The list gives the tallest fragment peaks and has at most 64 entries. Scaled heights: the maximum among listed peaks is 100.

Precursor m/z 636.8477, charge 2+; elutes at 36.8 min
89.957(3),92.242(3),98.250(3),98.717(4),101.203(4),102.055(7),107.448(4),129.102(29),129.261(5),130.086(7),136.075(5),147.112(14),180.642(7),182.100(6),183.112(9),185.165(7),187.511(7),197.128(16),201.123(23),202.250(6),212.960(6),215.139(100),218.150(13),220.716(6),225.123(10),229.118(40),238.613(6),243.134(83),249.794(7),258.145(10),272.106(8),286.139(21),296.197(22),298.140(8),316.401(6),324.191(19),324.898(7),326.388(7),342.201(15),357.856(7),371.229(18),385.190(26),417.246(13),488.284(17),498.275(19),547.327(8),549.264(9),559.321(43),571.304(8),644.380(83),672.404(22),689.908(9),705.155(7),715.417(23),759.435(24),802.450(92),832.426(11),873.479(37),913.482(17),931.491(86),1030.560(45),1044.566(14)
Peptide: ELVESAPC(+71.04)IIK
Probability: 70%
Neutral mass: 1271.681 Da
Fragment assignments: 102.055: a_1 | 129.102: y_1-H2O | 130.086: y_1-NH3 | 147.112: y_1 | 201.123: internal-VE-CO | 215.139: a_2 | 225.123: b_2-H2O | 229.118: internal-VE | 243.134: b_2 | 272.106: internal-PC(+71.04) | 324.191: b_3-H2O | 342.201: b_3 | 385.190: internal-PC(+71.04)I | 498.275: internal-PC(+71.04)II | 547.327: y_4 | 644.380: y_5 | 715.417: y_6 | 802.450: y_7 | 913.482: y_8-H2O | 931.491: y_8 | 1030.560: y_9

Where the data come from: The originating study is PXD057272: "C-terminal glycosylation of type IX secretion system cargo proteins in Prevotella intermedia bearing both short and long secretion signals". This one is from Prevotella intermedia ATCC 25611 = DSM 20706. Sample details: strain: ATCC 25611; medium: brain-heart infusion and tryptic soy broth with hemin, vitamin K and cysteine; time: 24 h growth. Peptides were produced with trypsin as the protease. The data come from Orbitrap Fusion Lumos.